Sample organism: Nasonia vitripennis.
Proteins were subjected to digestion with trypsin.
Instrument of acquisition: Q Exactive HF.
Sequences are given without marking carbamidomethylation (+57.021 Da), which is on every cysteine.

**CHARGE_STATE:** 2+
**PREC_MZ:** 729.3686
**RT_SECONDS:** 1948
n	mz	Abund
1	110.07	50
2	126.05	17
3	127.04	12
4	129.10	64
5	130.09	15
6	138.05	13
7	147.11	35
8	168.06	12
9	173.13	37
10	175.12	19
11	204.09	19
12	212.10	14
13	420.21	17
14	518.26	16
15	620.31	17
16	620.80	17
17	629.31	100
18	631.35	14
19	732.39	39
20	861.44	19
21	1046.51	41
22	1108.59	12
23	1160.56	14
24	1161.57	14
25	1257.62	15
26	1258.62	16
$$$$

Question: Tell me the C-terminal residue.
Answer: Arginine [R].

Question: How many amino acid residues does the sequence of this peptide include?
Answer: The peptide is 13 residues long.

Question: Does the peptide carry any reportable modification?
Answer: Negative.

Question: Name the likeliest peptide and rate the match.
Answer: SLPNGQETLTNQR
Confidence in the match: confident, 99%
Lower-ranked matches: n/a

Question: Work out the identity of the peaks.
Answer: {"175.12": "y1", "518.26": "y4", "631.35": "y5", "732.39": "y6", "861.44": "y7", "1046.51": "y9", "1160.56": "y10", "1257.62": "y11", "629.31": "y11++", "620.31": "y11-H2O++", "620.80": "y11-NH3++", "173.13": "a2", "212.10": "int(PN)", "1161.57": "y10 13C", "1258.62": "y11 13C"}

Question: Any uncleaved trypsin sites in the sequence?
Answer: Zero.